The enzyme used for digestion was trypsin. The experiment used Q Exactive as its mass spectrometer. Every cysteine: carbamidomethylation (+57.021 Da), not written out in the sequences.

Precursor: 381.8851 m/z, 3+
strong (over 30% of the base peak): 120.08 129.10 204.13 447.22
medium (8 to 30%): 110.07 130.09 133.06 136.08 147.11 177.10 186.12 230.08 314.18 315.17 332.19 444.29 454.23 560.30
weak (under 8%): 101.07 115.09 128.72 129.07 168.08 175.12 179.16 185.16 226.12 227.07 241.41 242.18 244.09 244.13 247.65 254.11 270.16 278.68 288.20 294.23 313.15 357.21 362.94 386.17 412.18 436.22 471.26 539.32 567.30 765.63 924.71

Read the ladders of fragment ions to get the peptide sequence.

Charge 3+ and m/z 381.8851 put the neutral mass of the precursor at 1142.633 Da.

The y series is read from the C-terminus and starts from water plus a proton (19.018):
y1 147.11: +128.09 = K
y2 204.13: +57.02 = G
y3 332.19: +128.06 = Q
y4 447.22: +115.03 = D
y5 560.30: +113.08 = L/I
Last y -> MH+ (whole peptide): 583.34 = a gap, not read here

For the b series, read from the N-terminus and start from a proton (1.007):
b2 242.18: +241.17 = perhaps K + L/I (order unknown)
b3 357.21: +115.03 = D
b4 471.26: +114.05 = N

Across the two ladders, b 471.26 to the complement of y 560.30: 113.09 = L/I

Together the steps give {241.17}DNLLDQGK, with each open stretch written as its mass. Any L could be I.

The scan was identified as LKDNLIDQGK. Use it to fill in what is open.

LK accounts for the 241.17 gap (calc. 241.179).
Calculated mass 1142.630 Da; observed 1142.633 Da.

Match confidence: very high, 99%
Peak assignments: 101.07 [imm Q] | 129.10 [y1-H2O] | 130.09 [y1-NH3] | 147.11 [y1] | 186.12 [y2-H2O] | 204.13 [y2] | 242.18 [b2] | 314.18 [y3-H2O] | 315.17 [y3-NH3] | 332.19 [y3] | 357.21 [b3] | 447.22 [y4] | 454.23 [b4-NH3] | 471.26 [b4] | 560.30 [y5] | 567.30 [b5-NH3]